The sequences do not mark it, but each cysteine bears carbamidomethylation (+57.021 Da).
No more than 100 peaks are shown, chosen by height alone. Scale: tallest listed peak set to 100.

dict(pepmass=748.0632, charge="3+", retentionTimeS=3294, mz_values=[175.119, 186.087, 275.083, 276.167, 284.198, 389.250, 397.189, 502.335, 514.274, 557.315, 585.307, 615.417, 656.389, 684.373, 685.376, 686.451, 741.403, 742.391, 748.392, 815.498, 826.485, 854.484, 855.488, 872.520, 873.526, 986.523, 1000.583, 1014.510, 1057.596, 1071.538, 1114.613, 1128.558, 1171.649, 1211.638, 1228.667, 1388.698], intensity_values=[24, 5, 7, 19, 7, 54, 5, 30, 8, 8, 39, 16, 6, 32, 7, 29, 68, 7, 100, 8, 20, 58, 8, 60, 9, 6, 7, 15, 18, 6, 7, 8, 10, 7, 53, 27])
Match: RGAGTAAVGLCGGGGQGEALILTR
Probability: 99%
PTMs: only the fixed ones | Calculated monoisotopic mass: 2241.1648 Da | Intensity explained: 85% | Bonds covered: 18 of 23 | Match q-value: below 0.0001 | Precursor neutral mass: 2241.168 Da | Order taken from the database: R1-A6
Ions assigned:
y1 175.119
int(GQ) 186.087
int(CGG) 275.083
y2 276.167
y3 389.250
y4 502.335
b6 514.274
a7 557.315
b7 585.307
y5 615.417
b8 684.373
b8 isotope 685.376
y6 686.451
b9 741.403
p-17^3+ 742.391
y7 815.498
a10 826.485
b10 854.484
b10 isotope 855.488
y8 872.520
y8 isotope 873.526
a11 986.523
y9 1000.583
b11 1014.510
y10 1057.596
b12 1071.538
y11 1114.613
b13 1128.558
y12 1171.649
y13-17 1211.638
y13 1228.667
y14 1388.698

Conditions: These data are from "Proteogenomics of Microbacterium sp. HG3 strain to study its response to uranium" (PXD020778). Organism: Microbacterium sp. Recorded for this sample: strain: HG3. Cleaved with trypsin. The measurements were made on Q Exactive HF.